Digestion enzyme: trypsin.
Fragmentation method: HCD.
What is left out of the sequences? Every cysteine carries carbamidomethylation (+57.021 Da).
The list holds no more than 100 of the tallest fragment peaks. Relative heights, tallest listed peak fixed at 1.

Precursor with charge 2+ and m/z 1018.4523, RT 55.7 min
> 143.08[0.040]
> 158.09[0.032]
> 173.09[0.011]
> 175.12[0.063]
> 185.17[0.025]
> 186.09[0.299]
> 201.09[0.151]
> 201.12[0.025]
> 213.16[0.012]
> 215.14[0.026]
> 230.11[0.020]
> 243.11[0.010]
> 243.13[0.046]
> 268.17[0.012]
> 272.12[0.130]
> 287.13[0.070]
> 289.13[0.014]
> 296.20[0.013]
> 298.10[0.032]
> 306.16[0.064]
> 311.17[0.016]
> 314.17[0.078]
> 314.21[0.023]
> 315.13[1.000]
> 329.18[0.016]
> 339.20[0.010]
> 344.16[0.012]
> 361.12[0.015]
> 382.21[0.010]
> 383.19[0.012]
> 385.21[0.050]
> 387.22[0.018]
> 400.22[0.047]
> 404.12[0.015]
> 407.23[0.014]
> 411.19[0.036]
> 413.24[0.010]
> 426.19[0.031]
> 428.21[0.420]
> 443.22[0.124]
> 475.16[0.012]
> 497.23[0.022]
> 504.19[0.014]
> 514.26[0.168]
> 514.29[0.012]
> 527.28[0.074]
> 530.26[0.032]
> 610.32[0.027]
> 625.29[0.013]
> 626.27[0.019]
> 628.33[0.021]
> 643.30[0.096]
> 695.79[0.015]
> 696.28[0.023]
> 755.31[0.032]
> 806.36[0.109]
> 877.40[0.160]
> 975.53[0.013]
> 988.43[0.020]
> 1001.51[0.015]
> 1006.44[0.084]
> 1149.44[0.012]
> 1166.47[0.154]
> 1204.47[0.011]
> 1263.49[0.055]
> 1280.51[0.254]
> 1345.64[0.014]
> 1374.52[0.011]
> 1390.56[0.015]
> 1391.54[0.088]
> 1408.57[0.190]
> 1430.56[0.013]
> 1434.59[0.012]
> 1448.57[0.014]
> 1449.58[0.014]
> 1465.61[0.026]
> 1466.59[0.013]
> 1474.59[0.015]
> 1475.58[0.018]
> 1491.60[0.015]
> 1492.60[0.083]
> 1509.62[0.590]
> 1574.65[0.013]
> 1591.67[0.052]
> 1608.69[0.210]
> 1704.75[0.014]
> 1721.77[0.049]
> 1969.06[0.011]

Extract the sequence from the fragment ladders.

In neutral form, the 2+ precursor at m/z 1018.4523 has a mass of 2034.890 Da.

Beginning at water plus a proton (19.018), read the y ions from the C-terminus:
y1 175.12: +156.10 = R
y2 306.16: +131.04 = M
y3 443.22: +137.06 = H
y4 514.26: +71.04 = A
y5 643.30: +129.04 = E
y6 806.36: +163.06 = Y
y7 877.40: +71.04 = A
y8 1006.44: +129.04 = E
y9 1166.47: +160.03 = C(+57.02)
y10 1280.51: +114.04 = N
y11 1408.57: +128.06 = Q
y12 1509.62: +101.05 = T
y13 1608.69: +99.07 = V
y14 1721.77: +113.08 = L/I
Spacing between the final y ion and MH+: 314.13 = a gap that could be Q + W

b fragments, read from the N-terminus, starting with one proton (1.007):
b2 186.09: +185.08 = a gap that could be A + N, or G + Q
b3 315.13: +129.04 = E
b4 428.21: +113.08 = L/I
b5 527.28: +99.07 = V
b6 628.33: +101.05 = T

Reading, N- to C-terminus: (185.08 Da)ELVTQNCEAYEAHMR (unresolved stretches are given as masses). I and L are not distinguished.

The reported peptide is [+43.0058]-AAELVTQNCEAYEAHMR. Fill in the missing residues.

[+43.0058]-AA weighs 185.080, for the gap of 185.08.
The peptide's calculated mass is 2034.889 Da.

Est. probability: 99%
Explained peaks: [(158.09, "a2"), (173.09, "int AE-28"), (175.12, "y1"), (185.17, "int LV-28"), (186.09, "b2"), (201.09, "int AE"), (201.12, "int VT"), (213.16, "int LV"), (215.14, "int EL-28"), (230.11, "int TQ"), (243.11, "int QN"), (243.13, "int EL"), (287.13, "a3"), (289.13, "y2-17"), (296.20, "int LVT-18"), (306.16, "y2"), (311.17, "int VTQ-18"), (314.17, "int AEL"), (314.21, "int LVT"), (315.13, "b3"), (329.18, "int VTQ"), (344.16, "int TQN"), (361.12, "int CEA"), (400.22, "a4"), (404.12, "int NCE"), (413.24, "int AELV"), (426.19, "y3-17"), (428.21, "b4"), (443.22, "y3"), (475.16, "int NCEA"), (497.23, "y4-17"), (504.19, "int TQNC"), (514.26, "y4"), (527.28, "b5"), (610.32, "b6-18"), (625.29, "y5-18"), (626.27, "y5-17"), (628.33, "b6"), (643.30, "y5"), (695.79, "y11-18^2"), (696.28, "y11-17^2"), (755.31, "y12^2"), (806.36, "y6"), (877.40, "y7"), (988.43, "y8-18"), (1006.44, "y8"), (1149.44, "y9-17"), (1166.47, "y9"), (1263.49, "y10-17"), (1280.51, "y10"), (1390.56, "y11-18"), (1391.54, "y11-17"), (1408.57, "y11"), (1491.60, "y12-18"), (1492.60, "y12-17"), (1509.62, "y12"), (1591.67, "y13-17"), (1608.69, "y13"), (1704.75, "y14-17"), (1721.77, "y14")]